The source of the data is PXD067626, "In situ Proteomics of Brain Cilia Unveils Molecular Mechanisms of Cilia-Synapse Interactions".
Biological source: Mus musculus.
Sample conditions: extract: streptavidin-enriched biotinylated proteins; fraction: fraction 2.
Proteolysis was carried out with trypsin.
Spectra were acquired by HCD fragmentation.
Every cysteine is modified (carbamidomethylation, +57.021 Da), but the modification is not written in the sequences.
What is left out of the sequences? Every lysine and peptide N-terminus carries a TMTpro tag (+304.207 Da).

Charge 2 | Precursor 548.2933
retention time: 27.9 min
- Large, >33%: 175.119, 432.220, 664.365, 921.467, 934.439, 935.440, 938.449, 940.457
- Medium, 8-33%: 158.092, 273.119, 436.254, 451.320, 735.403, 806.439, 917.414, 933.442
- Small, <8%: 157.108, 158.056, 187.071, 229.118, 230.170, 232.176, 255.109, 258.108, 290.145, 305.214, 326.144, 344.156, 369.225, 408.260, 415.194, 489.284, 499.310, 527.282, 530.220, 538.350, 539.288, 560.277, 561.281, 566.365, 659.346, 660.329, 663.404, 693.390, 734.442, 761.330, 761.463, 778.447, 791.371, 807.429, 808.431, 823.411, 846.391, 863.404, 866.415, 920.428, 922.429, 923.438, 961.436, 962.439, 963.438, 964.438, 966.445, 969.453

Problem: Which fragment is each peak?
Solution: 175.12 y1, 290.15 y2, 432.22 y4, 660.33 y6, 436.25 b1, 664.37 b3, 735.40 b4, 806.44 b5, 921.47 b6, 157.11 y1-H2O, 158.09 y1-NH3, 273.12 y2-NH3, 344.16 y3-NH3, 415.19 y4-NH3, 408.26 a1, 778.45 a5, 539.29 precursor-H2O 2+, 187.07 internal AD, 229.12 internal VE, 258.11 internal AAD, 305.21 intact tag

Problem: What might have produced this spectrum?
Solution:
* MVEAADR, probability 95%